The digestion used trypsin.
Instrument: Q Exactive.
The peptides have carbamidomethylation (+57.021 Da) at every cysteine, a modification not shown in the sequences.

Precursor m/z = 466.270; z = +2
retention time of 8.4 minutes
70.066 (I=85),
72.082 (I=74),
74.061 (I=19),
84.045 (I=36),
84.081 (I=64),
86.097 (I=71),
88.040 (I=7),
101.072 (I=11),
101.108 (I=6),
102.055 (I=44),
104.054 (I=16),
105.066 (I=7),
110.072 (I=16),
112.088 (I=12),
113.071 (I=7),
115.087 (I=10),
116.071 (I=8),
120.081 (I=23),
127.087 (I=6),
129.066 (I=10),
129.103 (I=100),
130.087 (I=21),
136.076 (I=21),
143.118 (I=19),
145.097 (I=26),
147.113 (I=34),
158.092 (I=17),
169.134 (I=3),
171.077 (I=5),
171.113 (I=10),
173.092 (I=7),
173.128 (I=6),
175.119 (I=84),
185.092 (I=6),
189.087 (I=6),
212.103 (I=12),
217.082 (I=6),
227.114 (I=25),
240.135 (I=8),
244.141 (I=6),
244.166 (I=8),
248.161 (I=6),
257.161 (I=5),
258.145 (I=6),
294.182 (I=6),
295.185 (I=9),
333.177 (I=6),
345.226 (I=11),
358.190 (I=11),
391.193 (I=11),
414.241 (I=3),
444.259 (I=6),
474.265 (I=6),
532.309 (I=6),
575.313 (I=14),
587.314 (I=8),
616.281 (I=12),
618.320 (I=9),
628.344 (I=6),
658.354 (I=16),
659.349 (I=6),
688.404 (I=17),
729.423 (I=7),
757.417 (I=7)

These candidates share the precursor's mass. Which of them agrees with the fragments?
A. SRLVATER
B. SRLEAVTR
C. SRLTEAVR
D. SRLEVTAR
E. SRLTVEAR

The peptide is SRLTEAVR (C). Ion matches (b and y): 5 for A, 5 for B, 9 for C, 5 for D and 6 for E.

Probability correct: 0.99
Ion assignments:
m/z 72.082: Imm-V
m/z 74.061: Imm-T
m/z 84.045: Imm-E-18
m/z 86.097: Imm-L/I
m/z 102.055: Imm-E
m/z 112.088: Imm-R-17
m/z 158.092: y1-17
m/z 175.119: y1
m/z 227.114: b2-17
m/z 244.141: b2
m/z 257.161: y2-17
m/z 345.226: y3
m/z 414.241: y7-17^2
m/z 474.265: y4
m/z 575.313: y5
m/z 587.314: b5
m/z 658.354: b6
m/z 688.404: y6
m/z 729.423: a7
m/z 757.417: b7